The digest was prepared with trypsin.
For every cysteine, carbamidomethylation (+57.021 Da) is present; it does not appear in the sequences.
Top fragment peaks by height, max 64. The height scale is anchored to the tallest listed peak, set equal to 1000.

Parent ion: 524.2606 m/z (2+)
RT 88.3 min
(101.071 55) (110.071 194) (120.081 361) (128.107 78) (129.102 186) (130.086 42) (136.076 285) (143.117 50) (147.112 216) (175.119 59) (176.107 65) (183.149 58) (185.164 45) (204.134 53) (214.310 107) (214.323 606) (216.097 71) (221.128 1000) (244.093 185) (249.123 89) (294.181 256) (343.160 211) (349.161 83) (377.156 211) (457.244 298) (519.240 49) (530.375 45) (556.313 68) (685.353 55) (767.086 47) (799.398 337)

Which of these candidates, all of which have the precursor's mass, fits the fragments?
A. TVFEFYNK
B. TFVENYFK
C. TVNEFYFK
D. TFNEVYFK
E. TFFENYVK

Option D. b and y ion matches: 1 for A, 5 for B, 3 for C, 7 for D and 3 for E.

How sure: 99%
Marked peaks: {"imm. F": 120.081, "y1-H2O": 129.102, "y1-NH3": 130.086, "imm. Y": 136.076, "y1": 147.112, "internal NE-CO": 216.097, "a2": 221.128, "internal NE": 244.093, "b2": 249.123, "y2": 294.181, "internal NEV": 343.160, "y3": 457.244, "y4": 556.313, "y5": 685.353, "y6": 799.398}